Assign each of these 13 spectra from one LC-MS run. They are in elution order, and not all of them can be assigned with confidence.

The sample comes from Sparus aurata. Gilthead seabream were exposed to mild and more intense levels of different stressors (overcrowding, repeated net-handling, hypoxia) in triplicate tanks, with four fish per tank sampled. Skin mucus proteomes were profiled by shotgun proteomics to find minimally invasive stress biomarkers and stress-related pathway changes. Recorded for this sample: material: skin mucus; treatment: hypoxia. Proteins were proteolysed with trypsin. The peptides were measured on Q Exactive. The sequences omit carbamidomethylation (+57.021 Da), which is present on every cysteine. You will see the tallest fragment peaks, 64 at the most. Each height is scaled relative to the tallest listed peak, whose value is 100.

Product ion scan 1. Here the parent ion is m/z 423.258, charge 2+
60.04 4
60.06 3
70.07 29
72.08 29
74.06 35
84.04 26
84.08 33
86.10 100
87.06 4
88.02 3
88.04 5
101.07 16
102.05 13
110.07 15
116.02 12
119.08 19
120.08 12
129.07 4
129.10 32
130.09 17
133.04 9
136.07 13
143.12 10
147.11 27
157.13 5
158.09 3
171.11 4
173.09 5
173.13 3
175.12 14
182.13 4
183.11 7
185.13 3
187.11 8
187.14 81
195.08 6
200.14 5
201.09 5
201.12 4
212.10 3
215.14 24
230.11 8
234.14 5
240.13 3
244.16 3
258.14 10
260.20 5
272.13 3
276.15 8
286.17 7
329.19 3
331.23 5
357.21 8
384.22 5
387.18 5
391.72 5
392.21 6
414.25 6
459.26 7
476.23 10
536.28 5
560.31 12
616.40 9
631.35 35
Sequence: TQSVVAIK
Match probability: 0.30
Other possibilities: none
Ions assigned: 60.04 Imm-S | 72.08 Imm-V | 74.06 a1 | 84.04 Imm-Q-NH3 | 84.08 Imm-K-NH3 | 86.10 Imm-L/I | 101.07 Imm-Q | 129.10 y1-H2O | 130.09 y1-NH3 | 147.11 y1 | 212.10 b2-H2O | 230.11 b2 | 260.20 y2 | 331.23 y3 | 357.21 internal-SVVA | 414.25 p-H2O(2+) | 616.40 y6
Likely co-fragmented peptide: TLATGLNR, 2+, precursor 423.25. Ions: 175.12 y1 | 215.14 b2 | 286.17 b3 | 459.26 y4 | 560.31 y5 | 631.35 y6

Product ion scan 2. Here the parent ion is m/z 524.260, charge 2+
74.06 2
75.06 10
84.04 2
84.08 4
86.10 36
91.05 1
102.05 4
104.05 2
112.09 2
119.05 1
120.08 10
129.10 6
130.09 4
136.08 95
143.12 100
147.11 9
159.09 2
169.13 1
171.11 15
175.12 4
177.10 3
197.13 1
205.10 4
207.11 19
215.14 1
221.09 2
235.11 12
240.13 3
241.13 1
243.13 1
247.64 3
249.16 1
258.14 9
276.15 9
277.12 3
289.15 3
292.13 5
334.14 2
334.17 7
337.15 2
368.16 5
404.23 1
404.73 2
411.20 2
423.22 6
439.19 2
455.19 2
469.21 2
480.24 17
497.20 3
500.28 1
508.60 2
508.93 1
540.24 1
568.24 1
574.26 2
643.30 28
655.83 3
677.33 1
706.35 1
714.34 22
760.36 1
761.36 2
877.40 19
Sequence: GIYAYGFEK
Match probability: 0.90
Other possibilities: none
Ions assigned: 84.04 Imm-E-H2O | 84.08 Imm-K-NH3 | 86.10 Imm-L/I | 102.05 Imm-E | 120.08 Imm-F | 129.10 y1-H2O | 130.09 y1-NH3 | 136.08 Imm-Y | 143.12 a2 | 147.11 y1 | 171.11 b2 | 177.10 internal-GF-CO | 205.10 internal-GF | 207.11 internal-YA-CO | 221.09 internal-YG | 235.11 internal-YA | 258.14 y2-H2O | 276.15 y2 | 277.12 internal-FE | 292.13 internal-AYG | 334.14 internal-GFE | 334.17 b3 | 368.16 internal-YGF | 423.22 y3 | 439.19 internal-AYGF | 455.19 internal-YAYG | 480.24 y4 | 497.20 internal-YGFE | 643.30 y5 | 714.34 y6 | 877.40 y7

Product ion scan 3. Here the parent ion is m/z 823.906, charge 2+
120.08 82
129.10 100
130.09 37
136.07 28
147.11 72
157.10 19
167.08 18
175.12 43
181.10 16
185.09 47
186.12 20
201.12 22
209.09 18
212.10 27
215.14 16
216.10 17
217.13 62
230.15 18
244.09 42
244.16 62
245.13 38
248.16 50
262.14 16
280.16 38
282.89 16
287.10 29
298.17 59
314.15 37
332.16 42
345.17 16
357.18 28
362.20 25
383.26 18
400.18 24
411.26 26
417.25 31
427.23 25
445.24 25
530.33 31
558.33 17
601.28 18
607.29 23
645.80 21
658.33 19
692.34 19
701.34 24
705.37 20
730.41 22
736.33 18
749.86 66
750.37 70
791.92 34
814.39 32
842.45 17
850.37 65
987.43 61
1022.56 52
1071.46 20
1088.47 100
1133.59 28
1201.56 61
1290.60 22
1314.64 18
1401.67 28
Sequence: unidentified

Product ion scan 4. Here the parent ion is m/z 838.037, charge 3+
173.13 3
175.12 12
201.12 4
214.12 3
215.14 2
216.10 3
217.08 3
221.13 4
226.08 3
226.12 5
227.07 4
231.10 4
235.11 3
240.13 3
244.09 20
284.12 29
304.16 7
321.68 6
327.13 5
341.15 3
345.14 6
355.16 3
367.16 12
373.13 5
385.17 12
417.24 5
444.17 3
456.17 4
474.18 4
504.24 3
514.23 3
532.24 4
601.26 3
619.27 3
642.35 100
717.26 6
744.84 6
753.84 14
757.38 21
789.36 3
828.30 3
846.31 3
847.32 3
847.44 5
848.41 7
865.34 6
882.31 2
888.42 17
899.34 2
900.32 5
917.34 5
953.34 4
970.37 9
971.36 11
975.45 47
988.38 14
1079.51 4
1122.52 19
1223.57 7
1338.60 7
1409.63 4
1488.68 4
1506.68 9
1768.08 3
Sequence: no reliable match

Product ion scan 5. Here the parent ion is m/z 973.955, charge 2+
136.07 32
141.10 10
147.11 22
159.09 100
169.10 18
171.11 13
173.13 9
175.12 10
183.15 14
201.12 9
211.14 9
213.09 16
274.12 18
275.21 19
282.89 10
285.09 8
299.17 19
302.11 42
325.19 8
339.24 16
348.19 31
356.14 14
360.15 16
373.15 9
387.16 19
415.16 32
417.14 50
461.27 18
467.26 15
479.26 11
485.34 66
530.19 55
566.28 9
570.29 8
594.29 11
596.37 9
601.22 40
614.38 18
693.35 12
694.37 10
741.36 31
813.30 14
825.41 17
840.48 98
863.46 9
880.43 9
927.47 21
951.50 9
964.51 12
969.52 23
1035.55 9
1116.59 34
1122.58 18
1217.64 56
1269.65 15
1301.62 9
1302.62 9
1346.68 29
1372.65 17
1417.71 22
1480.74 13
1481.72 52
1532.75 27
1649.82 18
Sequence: no peptide assigned

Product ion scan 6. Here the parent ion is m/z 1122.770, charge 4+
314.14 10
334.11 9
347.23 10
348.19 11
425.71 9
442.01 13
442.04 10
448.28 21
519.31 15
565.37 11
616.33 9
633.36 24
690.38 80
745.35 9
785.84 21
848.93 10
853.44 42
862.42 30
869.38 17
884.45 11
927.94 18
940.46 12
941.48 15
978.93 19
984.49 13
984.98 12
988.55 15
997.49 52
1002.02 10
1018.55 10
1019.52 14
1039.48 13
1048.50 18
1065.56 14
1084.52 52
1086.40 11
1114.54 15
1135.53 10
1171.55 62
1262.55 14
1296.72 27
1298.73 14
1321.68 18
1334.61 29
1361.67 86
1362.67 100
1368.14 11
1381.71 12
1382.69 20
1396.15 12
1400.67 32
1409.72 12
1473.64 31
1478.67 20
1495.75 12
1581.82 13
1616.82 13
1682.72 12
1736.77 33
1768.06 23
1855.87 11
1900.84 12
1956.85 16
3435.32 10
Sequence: unknown

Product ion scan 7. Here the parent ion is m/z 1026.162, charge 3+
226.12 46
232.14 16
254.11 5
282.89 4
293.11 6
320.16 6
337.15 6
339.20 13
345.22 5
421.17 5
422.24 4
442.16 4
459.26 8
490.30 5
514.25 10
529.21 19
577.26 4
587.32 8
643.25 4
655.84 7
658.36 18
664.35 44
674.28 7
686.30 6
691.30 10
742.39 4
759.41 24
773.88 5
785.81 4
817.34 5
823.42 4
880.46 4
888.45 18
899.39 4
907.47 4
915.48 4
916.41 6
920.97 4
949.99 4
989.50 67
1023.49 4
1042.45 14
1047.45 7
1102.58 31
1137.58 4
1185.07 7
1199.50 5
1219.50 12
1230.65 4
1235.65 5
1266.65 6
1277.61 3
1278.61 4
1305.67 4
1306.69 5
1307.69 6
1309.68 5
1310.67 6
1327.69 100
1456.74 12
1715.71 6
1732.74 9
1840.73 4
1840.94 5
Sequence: unidentified

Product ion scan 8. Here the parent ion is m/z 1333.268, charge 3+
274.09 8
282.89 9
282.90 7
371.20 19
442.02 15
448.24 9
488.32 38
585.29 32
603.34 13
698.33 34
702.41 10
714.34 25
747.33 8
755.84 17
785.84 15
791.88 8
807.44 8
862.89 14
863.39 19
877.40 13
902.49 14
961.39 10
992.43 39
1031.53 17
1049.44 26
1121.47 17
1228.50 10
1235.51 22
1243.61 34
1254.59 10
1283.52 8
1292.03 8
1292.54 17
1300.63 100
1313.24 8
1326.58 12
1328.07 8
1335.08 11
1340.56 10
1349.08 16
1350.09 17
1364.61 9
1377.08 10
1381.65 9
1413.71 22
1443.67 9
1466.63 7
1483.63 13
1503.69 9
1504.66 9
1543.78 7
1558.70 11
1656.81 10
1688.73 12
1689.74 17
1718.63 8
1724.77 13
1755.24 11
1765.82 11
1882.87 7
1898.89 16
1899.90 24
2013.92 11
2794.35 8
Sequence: no confident match

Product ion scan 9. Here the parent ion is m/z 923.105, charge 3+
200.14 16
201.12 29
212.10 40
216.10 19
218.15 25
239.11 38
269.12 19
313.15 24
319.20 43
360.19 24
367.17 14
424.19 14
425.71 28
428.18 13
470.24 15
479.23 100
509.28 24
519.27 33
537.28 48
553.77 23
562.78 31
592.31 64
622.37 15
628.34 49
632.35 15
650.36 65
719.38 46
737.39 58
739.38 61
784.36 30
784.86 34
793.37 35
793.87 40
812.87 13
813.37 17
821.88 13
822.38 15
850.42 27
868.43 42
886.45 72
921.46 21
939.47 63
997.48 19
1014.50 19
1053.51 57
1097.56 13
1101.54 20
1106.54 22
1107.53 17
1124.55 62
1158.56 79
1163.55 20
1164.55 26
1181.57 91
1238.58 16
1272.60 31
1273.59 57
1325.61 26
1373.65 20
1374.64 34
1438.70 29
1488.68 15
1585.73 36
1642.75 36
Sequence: unassigned

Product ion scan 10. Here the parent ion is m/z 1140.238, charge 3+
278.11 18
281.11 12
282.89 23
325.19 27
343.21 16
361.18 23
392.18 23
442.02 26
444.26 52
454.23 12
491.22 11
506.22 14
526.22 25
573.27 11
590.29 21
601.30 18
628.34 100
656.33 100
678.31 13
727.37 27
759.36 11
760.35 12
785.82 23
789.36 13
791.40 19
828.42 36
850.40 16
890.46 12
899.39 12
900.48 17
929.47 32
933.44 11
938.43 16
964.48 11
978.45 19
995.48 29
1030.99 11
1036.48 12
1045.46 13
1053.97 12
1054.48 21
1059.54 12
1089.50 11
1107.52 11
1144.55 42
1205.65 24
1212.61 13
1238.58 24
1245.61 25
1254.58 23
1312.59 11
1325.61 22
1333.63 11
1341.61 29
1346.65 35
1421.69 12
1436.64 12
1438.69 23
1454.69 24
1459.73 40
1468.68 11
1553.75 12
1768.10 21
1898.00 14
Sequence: unidentified

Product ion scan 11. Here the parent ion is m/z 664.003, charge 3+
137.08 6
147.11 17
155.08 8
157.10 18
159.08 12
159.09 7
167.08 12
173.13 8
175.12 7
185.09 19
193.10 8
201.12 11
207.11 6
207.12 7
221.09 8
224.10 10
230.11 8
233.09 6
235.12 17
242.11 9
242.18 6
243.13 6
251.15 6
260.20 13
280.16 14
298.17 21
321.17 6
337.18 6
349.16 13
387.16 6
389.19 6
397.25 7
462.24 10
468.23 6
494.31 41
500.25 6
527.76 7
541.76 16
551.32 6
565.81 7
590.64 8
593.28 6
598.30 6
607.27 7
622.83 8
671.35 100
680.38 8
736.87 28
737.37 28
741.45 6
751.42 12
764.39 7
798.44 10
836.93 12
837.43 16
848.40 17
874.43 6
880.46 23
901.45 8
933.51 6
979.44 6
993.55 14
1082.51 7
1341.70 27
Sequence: no reliable match

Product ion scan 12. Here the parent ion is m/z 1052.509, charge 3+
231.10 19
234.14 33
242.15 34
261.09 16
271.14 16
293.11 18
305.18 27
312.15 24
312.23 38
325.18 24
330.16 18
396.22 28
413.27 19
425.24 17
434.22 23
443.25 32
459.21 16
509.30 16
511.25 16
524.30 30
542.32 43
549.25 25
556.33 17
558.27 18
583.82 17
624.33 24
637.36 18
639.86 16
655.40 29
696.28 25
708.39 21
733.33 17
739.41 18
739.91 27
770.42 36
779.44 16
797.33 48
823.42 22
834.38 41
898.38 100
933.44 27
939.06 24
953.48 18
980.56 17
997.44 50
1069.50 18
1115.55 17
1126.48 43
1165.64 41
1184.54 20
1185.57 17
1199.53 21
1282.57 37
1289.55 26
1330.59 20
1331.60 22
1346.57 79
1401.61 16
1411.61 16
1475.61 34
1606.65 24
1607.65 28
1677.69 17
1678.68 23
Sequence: VIVTEIDPINALQAAMEGYEVTTM(ox)DEASK picked at isotope +1
Match probability: 0.90
Other possibilities: none
Ions assigned: 231.10 internal-TE | 234.14 y2 | 242.15 internal-LQ | 261.09 internal-ME | 271.14 internal-QAA | 293.11 internal-YE | 305.18 y3 | 312.15 internal-VTE-H2O | 312.23 b3 | 325.18 internal-PIN | 330.16 internal-VTE | 396.22 internal-PINA | 413.27 b4 | 434.22 y4 | 443.25 internal-IVTE | 459.21 internal-TEID | 509.30 internal-PINAL | 524.30 b5-H2O | 542.32 b5 | 549.25 y5 | 637.36 internal-PINALQ | 655.40 b6 | 696.28 y6 | 733.33 y7-CH4SO | 770.42 b7 | 797.33 y7 | 834.38 y8-CH4SO | 898.38 y8 | 933.44 y9-CH4SO | 980.56 b9 | 997.44 y9 | 1126.48 y10 | 1165.64 b11 | 1282.57 y12-CH4SO | 1289.55 y11 | 1346.57 y12 | 1411.61 y13-CH4SO | 1475.61 y13 | 1606.65 y14 | 1607.65 y14 M+1 | 1677.69 y15 | 1678.68 y15 M+1

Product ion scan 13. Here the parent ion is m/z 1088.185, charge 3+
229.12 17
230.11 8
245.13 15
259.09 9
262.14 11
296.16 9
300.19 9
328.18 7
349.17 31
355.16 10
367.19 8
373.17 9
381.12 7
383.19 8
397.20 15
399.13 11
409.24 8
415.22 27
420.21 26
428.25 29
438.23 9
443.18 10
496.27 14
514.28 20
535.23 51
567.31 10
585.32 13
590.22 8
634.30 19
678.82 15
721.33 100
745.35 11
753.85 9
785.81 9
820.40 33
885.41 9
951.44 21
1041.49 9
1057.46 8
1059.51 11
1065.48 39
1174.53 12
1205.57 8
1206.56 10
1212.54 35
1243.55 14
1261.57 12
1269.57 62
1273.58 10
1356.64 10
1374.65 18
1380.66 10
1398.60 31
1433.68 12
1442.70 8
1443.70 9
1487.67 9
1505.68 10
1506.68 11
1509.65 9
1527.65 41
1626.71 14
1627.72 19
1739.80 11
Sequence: none found